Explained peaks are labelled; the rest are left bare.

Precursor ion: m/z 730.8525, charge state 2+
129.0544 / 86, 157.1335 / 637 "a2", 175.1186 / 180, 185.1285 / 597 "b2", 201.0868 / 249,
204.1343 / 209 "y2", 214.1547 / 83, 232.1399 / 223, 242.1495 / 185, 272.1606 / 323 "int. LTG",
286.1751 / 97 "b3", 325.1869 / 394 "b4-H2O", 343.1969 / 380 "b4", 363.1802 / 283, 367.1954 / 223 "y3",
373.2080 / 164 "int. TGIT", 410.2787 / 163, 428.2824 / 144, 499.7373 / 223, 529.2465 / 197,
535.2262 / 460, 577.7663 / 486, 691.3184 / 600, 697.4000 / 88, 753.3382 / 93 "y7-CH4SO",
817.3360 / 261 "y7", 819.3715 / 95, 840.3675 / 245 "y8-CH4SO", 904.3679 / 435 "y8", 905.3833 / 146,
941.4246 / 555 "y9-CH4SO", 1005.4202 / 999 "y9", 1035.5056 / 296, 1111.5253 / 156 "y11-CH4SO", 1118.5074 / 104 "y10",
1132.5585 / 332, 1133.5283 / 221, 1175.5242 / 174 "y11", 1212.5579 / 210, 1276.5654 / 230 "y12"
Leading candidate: ALTGITSSTM(ox)DYGK
Probability correct: 99%
Other possibilities: none in contention
PTMs: oxidation on M10 | Formula: C61H101N15O24S | Mass error: +2.7 ppm | Bonds covered: 8 of 13 | From protein: Apolipoprotein L1 (APOL1, O14791) | Residues: 219-232 | Stretches of unproven order: A1-L2, S8-D11, G13-K14

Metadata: Organism of origin: Homo sapiens. Peptides were fragmented with HCD.